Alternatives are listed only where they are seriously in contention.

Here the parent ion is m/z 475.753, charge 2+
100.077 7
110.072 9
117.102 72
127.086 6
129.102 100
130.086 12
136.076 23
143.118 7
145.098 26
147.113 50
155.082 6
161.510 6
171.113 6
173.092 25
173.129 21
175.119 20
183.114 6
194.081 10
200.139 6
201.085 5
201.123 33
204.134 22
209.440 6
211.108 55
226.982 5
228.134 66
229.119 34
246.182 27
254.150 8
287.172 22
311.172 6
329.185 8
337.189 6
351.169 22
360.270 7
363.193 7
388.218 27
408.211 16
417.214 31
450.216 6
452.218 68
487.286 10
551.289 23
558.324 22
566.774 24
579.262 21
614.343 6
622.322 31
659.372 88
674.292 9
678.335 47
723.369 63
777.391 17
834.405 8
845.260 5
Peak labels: y1 147.113 | y2 204.134 | y3 351.169 | y4 452.218 | y5 551.289 | y6 622.322 | y7 723.369 | b2 228.134 | b3 329.185 | y1-H2O 129.102 | y1-NH3 130.086 | y3-CH4SO 287.172 | y4-CH4SO 388.218 | y5-CH4SO 487.286 | y6-CH4SO 558.324 | y7-CH4SO 659.372 | y8-NH3 834.405 | y8-H2O 2+ 417.214 | b2-NH3 211.108 | b3-H2O 311.172 | a2 200.139
Candidate peptides:
1. VQTAVTM(ox)GK - 0.99
Monoisotopic mass: 949.4903 Da
Intensity explained: 58%
Backbone bonds with an ion: 7 of 8
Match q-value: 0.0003
Organism: Homo sapiens

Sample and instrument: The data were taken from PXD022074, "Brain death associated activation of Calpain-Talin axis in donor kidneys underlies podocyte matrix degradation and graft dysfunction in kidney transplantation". Biological source: Homo sapiens. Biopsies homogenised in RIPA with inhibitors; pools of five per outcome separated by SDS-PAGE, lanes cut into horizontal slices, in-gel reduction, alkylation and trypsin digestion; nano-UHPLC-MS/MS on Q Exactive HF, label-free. The sample: run type: fraction series; material: kidney cortex biopsy, pooled; fraction: gel slice 18. Peptides were produced with trypsin as the protease. The spectra were recorded on Q Exactive HF.